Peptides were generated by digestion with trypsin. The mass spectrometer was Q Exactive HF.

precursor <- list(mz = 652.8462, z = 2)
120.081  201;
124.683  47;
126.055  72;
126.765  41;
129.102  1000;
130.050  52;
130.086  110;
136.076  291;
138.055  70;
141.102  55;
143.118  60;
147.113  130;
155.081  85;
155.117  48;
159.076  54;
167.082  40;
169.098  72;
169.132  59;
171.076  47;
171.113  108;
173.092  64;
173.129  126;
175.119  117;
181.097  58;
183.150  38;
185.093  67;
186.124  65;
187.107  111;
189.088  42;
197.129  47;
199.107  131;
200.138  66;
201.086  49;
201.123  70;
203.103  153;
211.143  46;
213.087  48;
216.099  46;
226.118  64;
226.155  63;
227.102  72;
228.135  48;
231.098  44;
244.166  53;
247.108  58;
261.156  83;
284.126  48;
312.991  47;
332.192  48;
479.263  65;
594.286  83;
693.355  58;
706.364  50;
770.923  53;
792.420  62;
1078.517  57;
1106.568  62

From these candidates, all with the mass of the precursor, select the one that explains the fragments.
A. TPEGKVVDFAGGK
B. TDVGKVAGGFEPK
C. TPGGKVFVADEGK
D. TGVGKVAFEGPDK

Candidate A.

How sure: 99%
Matched peaks: 120.081 is imm. F, 129.102 is y1-H2O, 130.086 is y1-NH3, 147.113 is y1, 171.113 is a2, 181.097 is b2-H2O, 186.124 is y2-H2O, 187.107 is y2-NH3, 199.107 is b2, 261.156 is y3, 284.126 is internal-PEG, 332.192 is y4, 479.263 is y5, 594.286 is y6, 693.355 is y7, 792.420 is y8, 1106.568 is y11